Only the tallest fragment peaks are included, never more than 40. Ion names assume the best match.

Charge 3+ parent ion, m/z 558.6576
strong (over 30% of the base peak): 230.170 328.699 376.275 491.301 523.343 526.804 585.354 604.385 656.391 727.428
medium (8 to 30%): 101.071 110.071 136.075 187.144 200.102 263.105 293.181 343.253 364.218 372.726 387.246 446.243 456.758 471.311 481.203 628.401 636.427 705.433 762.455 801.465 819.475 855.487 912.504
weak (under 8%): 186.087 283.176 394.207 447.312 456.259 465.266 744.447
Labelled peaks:
101.071 immonium Q
186.087 NA internal
200.102 AQ internal
230.170 tag ion
343.253 b(1)
372.726 y(5)-H2O++
376.275 y(1)
465.266 y(7)-H2O++
471.311 b(2)
491.301 y(2)
585.354 b(3)
604.385 y(3)
628.401 a(4)
656.391 b(4)
705.433 y(4)
727.428 b(5)
744.447 y(5)-H2O
762.455 y(5)
801.465 y(6)-H2O
819.475 y(6)
855.487 b(6)
912.504 b(7)
ID: [TMT6plex]-LQNAAQGGTLDK[TMT6plex]
Certainty: very strong
Modifications: a TMT 6/10/11-plex tag on the N-terminus and a TMT 6/10/11-plex tag on K12; Molecular formula: C66[13C]8H126N18[15N]2O23; Mass error: -0.2 ppm; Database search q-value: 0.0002; Order not shown by the fragments: none

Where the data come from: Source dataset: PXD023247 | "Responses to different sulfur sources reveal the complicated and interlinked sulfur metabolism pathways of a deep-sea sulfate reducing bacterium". The sample material stems from Oceanidesulfovibrio marinus. Sample conditions: run type: fraction series; strain: CS1; material: cells. The sample was digested using trypsin. For these measurements the instrument was Q Exactive Plus and fragmentation was done by HCD.